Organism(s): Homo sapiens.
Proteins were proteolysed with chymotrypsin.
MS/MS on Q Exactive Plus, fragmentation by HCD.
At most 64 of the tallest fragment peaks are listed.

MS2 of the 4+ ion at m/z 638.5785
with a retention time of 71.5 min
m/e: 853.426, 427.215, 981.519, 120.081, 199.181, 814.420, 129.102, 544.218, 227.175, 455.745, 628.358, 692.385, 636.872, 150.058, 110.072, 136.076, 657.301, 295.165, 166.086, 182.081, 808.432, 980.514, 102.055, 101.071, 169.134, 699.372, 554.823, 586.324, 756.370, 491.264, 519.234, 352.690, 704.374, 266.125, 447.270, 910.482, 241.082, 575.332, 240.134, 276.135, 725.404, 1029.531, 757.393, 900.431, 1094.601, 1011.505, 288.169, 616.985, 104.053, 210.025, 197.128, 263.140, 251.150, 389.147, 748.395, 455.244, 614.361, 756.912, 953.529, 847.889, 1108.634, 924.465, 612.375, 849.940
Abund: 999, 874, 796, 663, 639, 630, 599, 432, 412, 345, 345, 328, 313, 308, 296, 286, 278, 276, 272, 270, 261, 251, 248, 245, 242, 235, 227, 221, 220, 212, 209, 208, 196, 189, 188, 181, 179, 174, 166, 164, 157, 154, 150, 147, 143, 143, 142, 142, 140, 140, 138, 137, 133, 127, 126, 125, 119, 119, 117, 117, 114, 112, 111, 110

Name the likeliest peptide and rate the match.
ILEKQKPDGVFQEDAPVIHQEM
Confidence: very high, 99%
Close rivals: none

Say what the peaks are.
853.43 -> y7 | 427.22 -> y7++ | 120.08 -> Imm-F | 199.18 -> a2 | 814.42 -> b14++ | 544.22 -> y4 | 227.18 -> b2 | 628.36 -> b11++ | 692.39 -> b12++ | 150.06 -> y1 | 110.07 -> Imm-H | 657.30 -> y5 | 102.06 -> Imm-E | 101.07 -> Imm-Q | 169.13 -> int. PV-CO | 554.82 -> b10++ | 756.37 -> y6 | 704.37 -> int. PVIHQE | 266.13 -> int. HQ | 447.27 -> int. PVIH | 575.33 -> int. PVIHQ | 276.14 -> int. FQ | 104.05 -> Imm-M | 197.13 -> int. PV | 251.15 -> int. IH | 389.15 -> y3-H2O | 748.40 -> b13-NH3++ | 756.91 -> b13++ | 1108.63 -> b10 | 924.47 -> y8 | 612.38 -> b5 | 849.94 -> b15++

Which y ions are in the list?
y1, y4, y5, y6, y7 and y8.

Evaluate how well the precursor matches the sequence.
Calc. m/z 638.5770, error +2.4 ppm.